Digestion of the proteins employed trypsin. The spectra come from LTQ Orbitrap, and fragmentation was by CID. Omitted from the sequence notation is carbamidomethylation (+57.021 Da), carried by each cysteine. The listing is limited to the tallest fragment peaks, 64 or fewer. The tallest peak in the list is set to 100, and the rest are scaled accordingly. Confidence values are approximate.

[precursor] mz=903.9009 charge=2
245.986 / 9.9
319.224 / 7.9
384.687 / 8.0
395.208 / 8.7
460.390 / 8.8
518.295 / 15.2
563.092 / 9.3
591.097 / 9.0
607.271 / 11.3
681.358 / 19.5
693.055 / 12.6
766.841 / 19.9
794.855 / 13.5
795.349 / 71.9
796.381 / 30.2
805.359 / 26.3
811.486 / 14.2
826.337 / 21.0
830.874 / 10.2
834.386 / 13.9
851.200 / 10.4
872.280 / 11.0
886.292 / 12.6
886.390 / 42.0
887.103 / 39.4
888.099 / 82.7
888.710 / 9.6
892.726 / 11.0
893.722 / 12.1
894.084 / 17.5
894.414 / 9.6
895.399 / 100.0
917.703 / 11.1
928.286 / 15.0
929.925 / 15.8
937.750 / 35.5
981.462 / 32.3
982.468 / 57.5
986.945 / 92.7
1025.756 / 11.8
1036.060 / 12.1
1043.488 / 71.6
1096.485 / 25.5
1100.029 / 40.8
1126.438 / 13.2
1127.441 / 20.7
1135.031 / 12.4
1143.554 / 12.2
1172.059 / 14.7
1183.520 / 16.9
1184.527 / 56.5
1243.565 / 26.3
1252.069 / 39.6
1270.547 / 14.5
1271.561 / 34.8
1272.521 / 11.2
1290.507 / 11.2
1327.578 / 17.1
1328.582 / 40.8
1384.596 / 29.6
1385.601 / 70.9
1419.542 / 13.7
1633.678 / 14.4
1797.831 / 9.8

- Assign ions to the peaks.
  518.295 y4
681.358 y5
796.381 y6
981.462 y8
1096.485 y9
1183.520 y10
1270.547 y11
1327.578 y12
1384.596 y13
794.855 y15(2+)
826.337 b9
1126.438 b12
895.399 precursor-NH3(2+)

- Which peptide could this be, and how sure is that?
  FAGFGGSSDGQDYETIR
Confidence in the match: very high